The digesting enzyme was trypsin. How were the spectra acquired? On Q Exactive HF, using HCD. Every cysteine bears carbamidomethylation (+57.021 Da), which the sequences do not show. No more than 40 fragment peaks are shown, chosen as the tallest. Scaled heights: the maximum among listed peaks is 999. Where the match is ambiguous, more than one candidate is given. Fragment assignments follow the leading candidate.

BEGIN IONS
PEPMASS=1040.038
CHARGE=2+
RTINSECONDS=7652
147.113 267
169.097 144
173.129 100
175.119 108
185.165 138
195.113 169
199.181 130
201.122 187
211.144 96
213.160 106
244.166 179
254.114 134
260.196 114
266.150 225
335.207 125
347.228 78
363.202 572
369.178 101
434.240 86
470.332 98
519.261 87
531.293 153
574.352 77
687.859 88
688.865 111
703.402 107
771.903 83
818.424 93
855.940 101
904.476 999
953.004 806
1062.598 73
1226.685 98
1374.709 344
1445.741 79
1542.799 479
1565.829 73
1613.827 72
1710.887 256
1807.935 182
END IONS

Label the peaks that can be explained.
147.113 (y1+), 260.196 (y2+), 347.228 (y3+), 574.352 (y5+), 703.402 (y6+), 818.424 (y7+), 1374.709 (y13+), 687.859 (y13++), 1445.741 (y14+), 1542.799 (y15+), 771.903 (y15++), 1613.827 (y16+), 1710.887 (y17+), 855.940 (y17++), 1807.935 (y18+), 904.476 (y18++), 953.004 (y19++), 369.178 (b4+), 254.114 (b3-H2O+), 519.261 (b6-H2O+), 169.097 (PA internal), 173.129 (SL-CO internal), 195.113 (PP internal), 201.122 (SL internal), 266.150 (PPA internal), 363.202 (PPPA internal), 434.240 (PPAPA internal), 531.293 (PPPAPA internal)

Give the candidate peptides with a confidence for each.
SSPPPAPAPTSSAIDELNSLK [99%]

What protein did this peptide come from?
Mitochondrial import inner membrane translocase subunit TIM50 (scpl-4, Q22647, Caenorhabditis elegans), residues 103 to 123.